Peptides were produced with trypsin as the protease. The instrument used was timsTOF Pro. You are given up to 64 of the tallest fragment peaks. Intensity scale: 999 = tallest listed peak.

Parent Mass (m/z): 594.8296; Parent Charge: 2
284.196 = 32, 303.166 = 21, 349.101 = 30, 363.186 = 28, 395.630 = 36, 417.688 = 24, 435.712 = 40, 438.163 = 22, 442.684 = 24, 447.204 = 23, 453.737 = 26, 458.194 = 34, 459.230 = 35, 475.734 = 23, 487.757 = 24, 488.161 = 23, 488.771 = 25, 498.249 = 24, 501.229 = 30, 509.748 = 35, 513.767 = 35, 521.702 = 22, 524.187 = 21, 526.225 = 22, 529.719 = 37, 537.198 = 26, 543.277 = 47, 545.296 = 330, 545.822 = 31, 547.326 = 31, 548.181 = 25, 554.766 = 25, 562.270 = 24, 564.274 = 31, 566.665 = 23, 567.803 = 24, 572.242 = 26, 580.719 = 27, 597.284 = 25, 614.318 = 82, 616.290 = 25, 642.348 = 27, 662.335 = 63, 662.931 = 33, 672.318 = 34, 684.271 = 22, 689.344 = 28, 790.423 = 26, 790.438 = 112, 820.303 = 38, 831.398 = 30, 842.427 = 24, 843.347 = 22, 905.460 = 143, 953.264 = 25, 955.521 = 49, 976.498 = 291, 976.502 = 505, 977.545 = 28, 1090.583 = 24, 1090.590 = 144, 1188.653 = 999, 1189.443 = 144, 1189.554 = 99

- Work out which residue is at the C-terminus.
  Lysine, i.e. K.

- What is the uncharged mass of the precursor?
  The value is 1187.645 Da, the product of (m/z − 1.00728) and 2.

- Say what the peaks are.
  b3 at 284.196 | y3 at 363.186 | y10(2+) at 545.296 | b6 at 642.348 | y6 at 662.335 | y7 at 790.423 | y8 at 905.460 | b9 at 955.521 | y9 at 976.498 | prec at 1188.653

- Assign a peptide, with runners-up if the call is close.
  VLADKDLAESK (99%)

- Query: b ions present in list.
  b3, b6 and b9.

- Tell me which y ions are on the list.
  y3, y6, y7, y8, y9 and y10.